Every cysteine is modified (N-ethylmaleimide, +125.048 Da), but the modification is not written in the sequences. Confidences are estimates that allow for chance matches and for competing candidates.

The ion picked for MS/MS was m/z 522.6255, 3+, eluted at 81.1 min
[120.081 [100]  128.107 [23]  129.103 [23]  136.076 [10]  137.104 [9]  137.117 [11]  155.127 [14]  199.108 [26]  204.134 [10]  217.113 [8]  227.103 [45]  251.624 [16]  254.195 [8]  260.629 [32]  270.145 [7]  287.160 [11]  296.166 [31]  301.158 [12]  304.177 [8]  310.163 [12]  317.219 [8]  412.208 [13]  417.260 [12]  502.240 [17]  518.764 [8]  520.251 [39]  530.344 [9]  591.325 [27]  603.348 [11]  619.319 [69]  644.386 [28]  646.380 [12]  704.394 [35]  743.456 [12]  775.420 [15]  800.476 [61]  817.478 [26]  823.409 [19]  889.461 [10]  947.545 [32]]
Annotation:
- 120.081: F immonium
- 619.319: b5
- 800.476: y7
- 520.251: b4
- 260.629: b4²⁺
- 947.545: y8
- 644.386: y5
- 591.325: a5
- 823.409: b7
- 502.240: b4-H2O
- 251.624: b4-H2O²⁺
- 155.127: y1
- 412.208: b7²⁺
- 417.260: y3
- 301.158: b5-H2O²⁺
- 310.163: b5²⁺
- 743.456: y6
- 137.117: y1-H2O
- 136.076: Y immonium
- 530.344: y4
- 304.177: b2
- 518.764: b9²⁺
- 217.113: b3²⁺
- 254.195: y2
Top hit: R(+10)HESVFGVNLYVK(+8)
Confidence: 99%
Modifications: a heavy SILAC label on R1 and a heavy SILAC label on K13 | Calculated mass: 1564.8481 Da | Error: +4.2 ppm | Intensity explained: 66% | Bond coverage: 11 of 12 | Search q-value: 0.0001 | Protein: Polyadenylate-binding protein (pAbp, P21187) | Neutral mass: 1564.855 Da | Order not shown by the fragments: R1-H2

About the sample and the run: The biological material was derived from Drosophila melanogaster. Sample details: strain: S2R+; material: cells; silac mix: Hakai knockdown (heavy) vs lacZ control knockdown (light), forward. The protease used was trypsin. Data were collected with HCD fragmentation on Q Exactive Plus.